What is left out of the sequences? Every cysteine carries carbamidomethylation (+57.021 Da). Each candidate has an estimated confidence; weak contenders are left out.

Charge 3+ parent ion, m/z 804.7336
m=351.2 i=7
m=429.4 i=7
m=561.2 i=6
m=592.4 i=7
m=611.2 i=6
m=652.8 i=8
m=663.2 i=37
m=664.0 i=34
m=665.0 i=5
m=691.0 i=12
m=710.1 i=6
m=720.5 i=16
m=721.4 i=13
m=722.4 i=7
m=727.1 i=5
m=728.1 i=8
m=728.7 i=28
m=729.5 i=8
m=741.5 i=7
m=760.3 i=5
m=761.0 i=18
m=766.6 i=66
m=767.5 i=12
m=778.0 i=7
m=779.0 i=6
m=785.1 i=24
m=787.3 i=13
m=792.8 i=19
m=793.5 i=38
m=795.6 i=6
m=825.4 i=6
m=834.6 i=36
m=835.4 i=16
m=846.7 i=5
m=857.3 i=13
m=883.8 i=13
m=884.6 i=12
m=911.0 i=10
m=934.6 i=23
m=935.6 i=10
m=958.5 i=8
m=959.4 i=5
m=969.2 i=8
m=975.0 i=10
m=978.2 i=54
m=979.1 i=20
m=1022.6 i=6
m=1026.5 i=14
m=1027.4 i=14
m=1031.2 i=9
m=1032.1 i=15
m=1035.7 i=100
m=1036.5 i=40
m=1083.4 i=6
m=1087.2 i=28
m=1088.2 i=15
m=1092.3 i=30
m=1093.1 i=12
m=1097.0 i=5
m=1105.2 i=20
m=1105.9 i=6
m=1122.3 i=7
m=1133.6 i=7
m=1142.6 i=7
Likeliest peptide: DNLDSTVVKDGFYTHQQIFGK - 99%
Calculated mass: 2411.1757 Da
Intensity explained: 55%
Protein: D-xylose-binding periplasmic protein (xylF, A0A1C0XEN6)
Residues: 316-336
Residues whose order the peaks leave open: K9-D10, G11-F12
Ions assigned:
* 1035.7 = y18²⁺
* 766.6 = y20³⁺
* 978.2 = y17²⁺
* 663.2 = y11²⁺
* 834.6 = y14²⁺
* 1092.3 = y19²⁺
* 1087.2 = b10
* 785.1 = y13²⁺
* 934.6 = y16²⁺
* 1105.2 = b19²⁺
* 720.5 = y6 or y12²⁺
* 1088.2 = b10 13C
* 1026.5 = y18-H2O²⁺
* 857.3 = y7
* 883.8 = y15²⁺
* 975.0 = b17²⁺
* 911.0 = b16²⁺
* 728.1 = b13²⁺ or b7-NH3
* 958.5 = y8
* 351.2 = y3
* 1133.6 = b20²⁺
* 592.4 = y5
* 561.2 = y9²⁺
* 727.1 = b7-H2O
* 959.4 = y8 13C
* 846.7 = b15²⁺

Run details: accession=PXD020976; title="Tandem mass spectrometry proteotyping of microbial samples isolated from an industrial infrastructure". Cell pellets lysed in LDS buffer with bead-beating, short SDS-PAGE migration, in-gel trypsin digestion, nanoLC C18 gradient, LTQ-Orbitrap XL MS/MS. The digestion used trypsin. Low-resolution MS/MS; allow 0.5 m/z on fragment masses.